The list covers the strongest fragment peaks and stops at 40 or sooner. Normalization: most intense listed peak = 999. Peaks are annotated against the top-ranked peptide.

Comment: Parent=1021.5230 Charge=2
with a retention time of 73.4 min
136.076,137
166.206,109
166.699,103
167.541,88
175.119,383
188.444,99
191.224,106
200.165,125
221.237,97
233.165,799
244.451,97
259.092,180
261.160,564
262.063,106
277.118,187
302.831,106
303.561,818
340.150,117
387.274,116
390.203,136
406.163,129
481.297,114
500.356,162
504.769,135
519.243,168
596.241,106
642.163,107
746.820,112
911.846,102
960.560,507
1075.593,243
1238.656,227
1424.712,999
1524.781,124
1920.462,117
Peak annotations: 175.119 is y1, 387.274 is y3, 500.356 is y4, 960.560 is y8, 1075.593 is y9, 1238.656 is y10, 1424.712 is y12, 261.160 is b2, 390.203 is b3, 519.243 is b4, 233.165 is a2, 259.092 is int(EE), 277.118 is int(FE), 406.163 is int(FEE), 136.076 is imm. Y
Match: LFEEVGEYDFQNALIVR 99%
PTMs: none; Matched intensity: 63%; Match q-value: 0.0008; From protein: Albumin (ALB, P35747); Neutral mass: 2041.031 Da; Termini: one end was not made by the enzyme; Order not shown by the fragments: L1-F2, G6-E7, F10-A13, I15-V16

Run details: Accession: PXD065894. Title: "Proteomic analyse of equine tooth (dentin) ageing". The sample derives from Equus caballus. Label-free proteomics of equine cheek tooth dentin to find protein changes with ageing and with dental disease (apical infection). Teeth came from three groups of five horses: mature adult, old (healthy, age-matched control for disease) and diseased; this dataset is the dentin part of a four-tissue study. Experimental condition: material: dentin. For digestion, trypsin was used. The measurements were made on Q Exactive HF.